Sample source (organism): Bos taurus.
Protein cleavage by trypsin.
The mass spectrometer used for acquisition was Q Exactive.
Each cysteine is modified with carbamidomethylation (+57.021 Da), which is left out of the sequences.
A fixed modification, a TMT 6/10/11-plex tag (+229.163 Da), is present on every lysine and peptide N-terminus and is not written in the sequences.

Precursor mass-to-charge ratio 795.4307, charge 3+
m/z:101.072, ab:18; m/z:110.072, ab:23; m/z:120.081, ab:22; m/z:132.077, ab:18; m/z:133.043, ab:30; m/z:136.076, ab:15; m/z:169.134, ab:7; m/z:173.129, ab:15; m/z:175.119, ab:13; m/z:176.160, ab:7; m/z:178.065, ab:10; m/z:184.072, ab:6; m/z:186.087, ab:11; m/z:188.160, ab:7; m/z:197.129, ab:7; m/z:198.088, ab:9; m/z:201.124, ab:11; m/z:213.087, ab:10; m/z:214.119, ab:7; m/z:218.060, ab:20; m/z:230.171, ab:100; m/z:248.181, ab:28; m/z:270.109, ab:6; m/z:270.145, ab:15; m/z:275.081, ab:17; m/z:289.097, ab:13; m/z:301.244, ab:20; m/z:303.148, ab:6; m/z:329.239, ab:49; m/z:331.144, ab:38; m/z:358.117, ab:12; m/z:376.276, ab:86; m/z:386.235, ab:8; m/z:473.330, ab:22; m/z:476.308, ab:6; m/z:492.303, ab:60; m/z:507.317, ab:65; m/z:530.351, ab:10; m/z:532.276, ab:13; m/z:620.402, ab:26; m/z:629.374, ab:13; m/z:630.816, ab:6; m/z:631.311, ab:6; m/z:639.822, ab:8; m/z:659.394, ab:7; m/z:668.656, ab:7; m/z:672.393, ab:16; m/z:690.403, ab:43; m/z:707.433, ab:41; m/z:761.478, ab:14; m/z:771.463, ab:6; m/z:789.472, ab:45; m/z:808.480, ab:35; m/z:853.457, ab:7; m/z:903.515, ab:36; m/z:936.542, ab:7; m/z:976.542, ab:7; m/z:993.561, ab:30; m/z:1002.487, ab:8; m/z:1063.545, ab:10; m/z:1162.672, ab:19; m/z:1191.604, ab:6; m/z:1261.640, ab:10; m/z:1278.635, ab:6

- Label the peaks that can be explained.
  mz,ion
376.276,y1+
507.317,y2+
620.402,y3+
707.433,y4+
808.480,y5+
936.542,y6+
993.561,y7+
329.239,b1+
492.303,b2+
690.403,b4+
789.472,b5+
903.515,b6+
1063.545,b7+
1191.604,b8+
1278.635,b9+
976.542,y7-NH3+
672.393,b4-H2O+
771.463,b5-H2O+
301.244,a1+
761.478,a5+
173.129,int(TV-CO)
186.087,int(GQ)
201.124,int(TV)
214.119,int(VN)
275.081,int(NC)
289.097,int(CQ)
101.072,Imm-Q
133.043,Imm-C(cam)
136.076,Imm-Y
230.171,intact tag

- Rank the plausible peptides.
  VYPTVNCQSLGQTSLMK (confidence 99%)